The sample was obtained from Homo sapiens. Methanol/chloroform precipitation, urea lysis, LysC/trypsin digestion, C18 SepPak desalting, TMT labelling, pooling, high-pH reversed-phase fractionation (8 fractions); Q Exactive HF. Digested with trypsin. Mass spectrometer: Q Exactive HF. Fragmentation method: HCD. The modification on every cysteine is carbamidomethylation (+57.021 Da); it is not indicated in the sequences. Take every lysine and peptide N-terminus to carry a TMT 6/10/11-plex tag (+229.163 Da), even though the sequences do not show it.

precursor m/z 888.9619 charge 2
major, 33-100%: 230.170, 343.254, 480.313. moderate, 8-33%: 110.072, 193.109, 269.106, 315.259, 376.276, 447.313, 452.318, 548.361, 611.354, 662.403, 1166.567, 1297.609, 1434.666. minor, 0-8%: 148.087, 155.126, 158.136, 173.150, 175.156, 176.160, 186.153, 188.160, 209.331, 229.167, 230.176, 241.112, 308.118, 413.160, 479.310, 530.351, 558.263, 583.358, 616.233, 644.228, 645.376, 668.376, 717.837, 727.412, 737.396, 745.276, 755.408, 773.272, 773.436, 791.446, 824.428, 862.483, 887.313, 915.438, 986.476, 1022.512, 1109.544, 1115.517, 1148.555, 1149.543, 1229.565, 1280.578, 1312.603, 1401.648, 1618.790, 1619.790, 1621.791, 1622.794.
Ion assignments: y1 (376.28), y2 (447.31), y3 (548.36), y4 (662.40), y5 (791.45), y6 (862.48), y7 (1022.51), y8 (1109.54), y9 (1166.57), y10 (1297.61), y11 (1434.67), y11++ (717.84), b1 (343.25), b2 (480.31), b3 (611.35), b4 (668.38), b5 (755.41), b6 (915.44), b7 (986.48), b8 (1115.52), b8++ (558.26), b9 (1229.57), b11 (1401.65), y3-H2O (530.35), y4-NH3 (645.38), y5-H2O (773.44), y9-H2O (1148.56), y9-NH3 (1149.54), y10-NH3 (1280.58), b5-H2O (737.40), b10-H2O (1312.60), a1 (315.26), a2 (452.32), a3 (583.36), a5 (727.41), internal-HM-CO (241.11), internal-HM (269.11), internal-HMGS (413.16), immonium H (110.07), whole tag (230.17)
Candidate: IHMGSCAENTAK
Confidence: 99%
Mods: only the fixed ones | Molecular formula: C68[13C]8H127N19[15N]2O23S2 | Calculated mass: 1775.9064 Da | Mass error: +1.6 ppm | Backbone bonds with an ion: 11 of 11 | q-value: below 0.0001 | Organism: Homo sapiens | Measured neutral mass: 1775.909 Da